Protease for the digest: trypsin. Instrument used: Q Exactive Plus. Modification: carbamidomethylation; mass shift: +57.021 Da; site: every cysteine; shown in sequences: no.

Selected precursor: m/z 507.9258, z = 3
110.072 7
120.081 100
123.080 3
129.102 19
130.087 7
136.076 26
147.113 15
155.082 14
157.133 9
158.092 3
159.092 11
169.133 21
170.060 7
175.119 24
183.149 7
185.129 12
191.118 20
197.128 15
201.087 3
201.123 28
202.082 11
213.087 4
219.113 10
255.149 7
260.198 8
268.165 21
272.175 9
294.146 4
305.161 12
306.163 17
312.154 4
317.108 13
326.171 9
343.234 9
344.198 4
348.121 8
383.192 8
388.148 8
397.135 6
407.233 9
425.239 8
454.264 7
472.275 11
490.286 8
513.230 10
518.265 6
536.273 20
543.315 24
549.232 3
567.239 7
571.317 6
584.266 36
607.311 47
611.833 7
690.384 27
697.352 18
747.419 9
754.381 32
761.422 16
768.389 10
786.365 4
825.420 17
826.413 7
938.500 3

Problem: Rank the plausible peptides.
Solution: SNDPVALAFAEM(ox)LK 0.99

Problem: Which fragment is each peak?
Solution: 120.08 imm. F, 129.10 y1-H2O, 130.09 y1-NH3, 147.11 y1, 157.13 int AL-CO, 169.13 int PV-CO, 185.13 int AL, 191.12 int AF-CO, 197.13 int PV, 201.09 int AE, 202.08 b2, 213.09 int DP, 219.11 int AF, 260.20 y2, 268.17 int PVA, 312.15 int DPV, 317.11 b3, 343.23 y3-CH4SO, 348.12 int AEM(ox), 383.19 int DPVA, 397.14 b4-NH3, 407.23 y3, 472.28 y4-CH4SO, 513.23 b5, 518.27 y4-H2O, 536.27 y4, 543.32 y5-CH4SO, 567.24 b6-NH3, 584.27 b6, 607.31 y5, 690.38 y6-CH4SO, 697.35 b7, 754.38 y6, 761.42 y7-CH4SO, 768.39 b8, 825.42 y7, 938.50 y8

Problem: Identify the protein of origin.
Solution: Tropomodulin-2 (Tmod2, Q9JKK7), residues 238 to 251.

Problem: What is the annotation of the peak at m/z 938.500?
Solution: The m/z 938.500 peak is y8, meaning the last 8 residues (LAFAEMLK), charge 1+.

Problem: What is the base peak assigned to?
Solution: For m/z 120.081, the assignment is imm. F: the immonium ion of phenylalanine.